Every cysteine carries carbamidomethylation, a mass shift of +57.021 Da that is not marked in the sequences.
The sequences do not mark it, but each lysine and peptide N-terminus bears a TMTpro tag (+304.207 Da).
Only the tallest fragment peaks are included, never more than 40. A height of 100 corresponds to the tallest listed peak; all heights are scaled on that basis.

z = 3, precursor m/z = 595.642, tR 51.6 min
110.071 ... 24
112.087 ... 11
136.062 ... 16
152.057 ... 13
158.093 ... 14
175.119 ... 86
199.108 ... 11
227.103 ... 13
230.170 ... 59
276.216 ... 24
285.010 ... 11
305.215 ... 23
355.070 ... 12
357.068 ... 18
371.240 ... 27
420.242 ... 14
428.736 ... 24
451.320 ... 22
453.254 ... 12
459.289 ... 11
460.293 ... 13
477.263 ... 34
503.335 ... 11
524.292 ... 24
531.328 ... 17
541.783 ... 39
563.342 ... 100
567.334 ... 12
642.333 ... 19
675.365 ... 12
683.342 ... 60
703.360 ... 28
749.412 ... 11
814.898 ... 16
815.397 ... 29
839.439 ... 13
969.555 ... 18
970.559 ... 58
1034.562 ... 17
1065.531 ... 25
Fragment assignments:
  175.119 y1
  371.240 y3
  428.736 y7^2
  541.783 y9^2
  683.342 y12^2
  420.242 b1
  477.263 b2
  703.360 b4
  158.093 y1-NH3
  839.439 y7-NH3
  1065.531 y9-NH3
  675.365 a4
  112.087 R-NH3 immonium
  305.215 tag ion
Assignment: DGPEPEAEREPVR [firm, 99%]
Chemical formula: C69[13C]7H122N20[15N]2O27; Calculated monoisotopic mass: 1783.9025 Da; Explained intensity: 41%; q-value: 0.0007; Protein's organism: Homo sapiens; Stretches of unproven order: P3-E4, P5-E6, A7-E10, P11-V12

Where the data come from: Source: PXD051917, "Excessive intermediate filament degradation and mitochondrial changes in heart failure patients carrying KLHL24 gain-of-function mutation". The origin of the sample is Homo sapiens. Protein digestion was performed with trypsin. Fragmentation was carried out by HCD, with Orbitrap Exploris 480 as the instrument.